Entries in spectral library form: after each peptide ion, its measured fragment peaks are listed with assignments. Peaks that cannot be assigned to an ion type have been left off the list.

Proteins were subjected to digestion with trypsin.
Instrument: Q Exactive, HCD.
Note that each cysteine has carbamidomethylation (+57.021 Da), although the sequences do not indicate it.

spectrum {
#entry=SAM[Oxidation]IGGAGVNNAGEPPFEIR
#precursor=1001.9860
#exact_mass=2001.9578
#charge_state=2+
No.|mz|rel_int|annotation
1|175.118|102|y1+
2|288.201|115|y2+
3|306.110|113|b3+
4|758.419|999|y6+
5|944.473|131|y8+
6|1015.506|175|y9+
7|1129.563|155|y10+
8|1243.594|266|y11+
9|1399.670|278|y13+
10|1527.718|141|y15+
11|1584.764|218|y16+
}
Assignment confidence: confident

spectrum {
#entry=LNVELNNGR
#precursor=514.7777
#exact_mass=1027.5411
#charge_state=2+
No.|mz|rel_int|annotation
1|72.081|170|V immonium
2|86.097|999|L/I immonium
3|175.119|87|y1+
4|186.124|96|int NV-CO
5|200.140|110|a2+
6|201.123|63|int VE-CO
7|211.107|165|b2-NH3+
8|214.119|66|int NV
9|228.134|708|b2+
10|229.117|65|int VE
11|232.140|42|y2+
12|327.203|76|b3+
13|329.155|41|y3-NH3+
14|343.164|50|y6-NH3++
15|346.181|65|y3+
16|460.226|266|y4+
17|556.286|41|y5-NH3+
18|573.310|570|y5+
19|684.343|67|y6-H2O+
20|685.331|51|y6-NH3+
21|702.352|598|y6+
22|801.420|576|y7+
23|898.433|65|y8-NH3+
24|915.459|137|y8+
}
Assignment confidence: confident

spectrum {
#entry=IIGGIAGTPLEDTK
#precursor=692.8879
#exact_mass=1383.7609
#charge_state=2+
No.|mz|rel_int|annotation
1|102.055|127|E immonium
2|129.102|402|y1-H2O+
3|147.113|122|y1+
4|199.180|999|a2+
5|227.175|326|b2+
6|228.134|219|int IGG
7|248.160|100|y2+
8|313.223|140|a4+
9|341.216|235|b4+
10|455.210|130|int PLED
11|492.227|110|y4+
12|684.352|109|y6-H2O+
13|702.366|587|y6+
14|803.416|132|y7+
15|860.435|369|y8+
16|913.467|108|y9-H2O+
17|931.476|442|y9+
18|1141.587|113|y12-NH3+
19|1158.598|525|y12+
}
Assignment confidence: confident

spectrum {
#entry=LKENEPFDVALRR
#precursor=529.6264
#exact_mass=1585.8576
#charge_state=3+
No.|mz|rel_int|annotation
1|120.080|161|F immonium
2|175.118|262|y1+
3|226.081|51|int EN-H2O
4|242.184|53|b2+
5|244.091|73|int EN
6|286.138|67|int DVA
7|307.707|368|y5++
8|360.153|109|int PFD
9|478.767|60|y8-NH3++
10|487.280|554|y8++
11|491.930|361|y12+++
12|498.313|89|y4-NH3+
13|515.338|75|y4+
14|551.802|117|y9++
15|597.381|50|y5-NH3+
16|600.312|53|y10-NH3++
17|608.823|432|y10++
18|614.406|158|y5+
19|664.340|296|y11-H2O++
20|673.343|999|y11++
21|737.391|281|y12++
22|956.522|84|y8-NH3+
23|973.551|56|y8+
}
Assignment confidence: confident

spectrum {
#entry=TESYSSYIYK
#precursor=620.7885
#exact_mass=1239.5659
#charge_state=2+
No.|mz|rel_int|annotation
1|86.096|107|L/I immonium
2|102.055|59|E immonium
3|129.102|116|y1-H2O+
4|130.086|40|y1-NH3+
5|136.075|271|Y immonium
6|147.112|139|y1+
7|203.102|999|a2+
8|213.086|35|b2-H2O+
9|223.107|138|int SY-CO
10|231.097|547|b2+
11|251.101|81|int SY
12|300.117|76|b3-H2O+
13|310.174|291|y2+
14|318.128|120|b3+
15|320.123|133|int SYS-H2O
16|338.134|91|int SYS
17|423.260|137|y3+
18|451.218|55|int SSYI
19|586.317|55|y4+
20|673.353|90|y5+
21|760.383|241|y6+
22|923.448|123|y7+
23|1010.478|521|y8+
24|1139.527|32|y9+
}
Assignment confidence: confident

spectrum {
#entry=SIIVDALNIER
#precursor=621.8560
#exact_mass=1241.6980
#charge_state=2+
No.|mz|rel_int|annotation
1|86.096|999|L/I immonium
2|173.128|631|a2+
3|175.118|154|y1+
4|201.123|552|b2+
5|314.206|176|b3+
6|531.290|86|y4+
7|644.368|103|y5+
8|715.406|252|y6+
9|830.433|460|y7+
10|929.494|446|y8+
11|1042.585|309|y9+
}
Assignment confidence: confident